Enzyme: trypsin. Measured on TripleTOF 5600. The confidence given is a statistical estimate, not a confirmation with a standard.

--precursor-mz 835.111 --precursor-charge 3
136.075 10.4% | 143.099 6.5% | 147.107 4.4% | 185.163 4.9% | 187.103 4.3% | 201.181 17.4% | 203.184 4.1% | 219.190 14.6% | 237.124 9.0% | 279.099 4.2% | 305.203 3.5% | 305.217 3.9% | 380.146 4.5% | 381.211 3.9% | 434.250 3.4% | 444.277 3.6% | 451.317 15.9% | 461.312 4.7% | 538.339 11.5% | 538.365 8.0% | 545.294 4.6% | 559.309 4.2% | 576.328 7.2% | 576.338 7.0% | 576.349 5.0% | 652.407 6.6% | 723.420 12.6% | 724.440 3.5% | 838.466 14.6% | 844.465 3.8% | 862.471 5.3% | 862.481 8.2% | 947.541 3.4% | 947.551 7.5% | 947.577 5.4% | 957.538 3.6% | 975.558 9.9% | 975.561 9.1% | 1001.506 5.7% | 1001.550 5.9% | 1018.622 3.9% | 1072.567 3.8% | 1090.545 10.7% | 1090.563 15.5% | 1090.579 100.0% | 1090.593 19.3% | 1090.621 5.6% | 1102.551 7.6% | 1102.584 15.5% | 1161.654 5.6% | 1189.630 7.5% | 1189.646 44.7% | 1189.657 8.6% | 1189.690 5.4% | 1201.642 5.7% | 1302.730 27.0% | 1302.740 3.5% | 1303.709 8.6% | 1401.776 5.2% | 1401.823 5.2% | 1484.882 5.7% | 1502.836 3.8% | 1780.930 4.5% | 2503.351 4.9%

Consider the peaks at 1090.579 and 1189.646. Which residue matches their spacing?
With a residue mass of 99.068, valine (V) matches the gap of 99.067.

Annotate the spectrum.
451.317: y1 +K[iTRAQ8plex]
723.420: y4 +ANS
838.466: y5 +D
1001.506: y6 +Y
1102.584: y7 +T
1201.642: y8 +V
461.312: b1 +[iTRAQ8plex]-R
576.338: b2 +N[Deamidated]
381.211: b4²⁺ +GQ
862.471: b5 +T
975.558: b6 +L
1090.579: b7 +N[Deamidated]
1189.646: b8 +V
1302.730: b9 +L
1401.823: b10 +V
1502.836: b11 +T
1780.930: b13 +YD
559.309: b2-NH3
844.465: b5-H2O
957.538: b6-H2O
1072.567: b7-H2O
947.551: a6
1161.654: a8
2503.351: p
279.099: internal YD
380.146: internal TYD
136.075: Imm-Y

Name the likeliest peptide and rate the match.
* [iTRAQ8plex]-RN[Deamidated]GQTLN[Deamidated]VLVTYDANSK[iTRAQ8plex]: 98%

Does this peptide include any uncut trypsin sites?
The chain stayed uncut after R1, which makes 1.

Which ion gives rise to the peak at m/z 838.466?
The signal at m/z 838.466 corresponds to y5, namely the last 5 residues (DANSK), charge 1+.

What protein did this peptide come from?
Mannose/glucose-binding lectin (B4UWC8), residues 193 to 209.